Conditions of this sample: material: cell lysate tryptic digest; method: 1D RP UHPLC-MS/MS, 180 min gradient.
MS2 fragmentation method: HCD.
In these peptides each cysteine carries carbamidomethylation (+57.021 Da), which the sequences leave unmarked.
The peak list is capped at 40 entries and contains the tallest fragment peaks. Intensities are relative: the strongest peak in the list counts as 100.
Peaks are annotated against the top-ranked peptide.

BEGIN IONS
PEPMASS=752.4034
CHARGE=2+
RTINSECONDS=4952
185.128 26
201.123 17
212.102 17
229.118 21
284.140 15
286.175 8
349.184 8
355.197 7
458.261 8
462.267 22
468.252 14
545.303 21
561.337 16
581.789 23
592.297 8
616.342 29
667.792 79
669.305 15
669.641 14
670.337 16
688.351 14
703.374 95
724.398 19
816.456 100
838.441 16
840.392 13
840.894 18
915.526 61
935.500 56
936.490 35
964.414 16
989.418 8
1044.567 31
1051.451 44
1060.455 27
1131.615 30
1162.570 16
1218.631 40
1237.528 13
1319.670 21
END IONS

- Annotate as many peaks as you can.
  545.303  y4+
616.342  y5+
703.374  y6+
816.456  y7+
915.526  y8+
458.261  y8++
1044.567  y9+
1218.631  y11+
1319.670  y12+
185.128  b2+
286.175  b3+
688.351  b7+
355.197  b4-H2O+
670.337  b7-H2O+
201.123  int LS
229.118  int EV

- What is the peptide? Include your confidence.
  ALTSSEVLSAEQIR 99%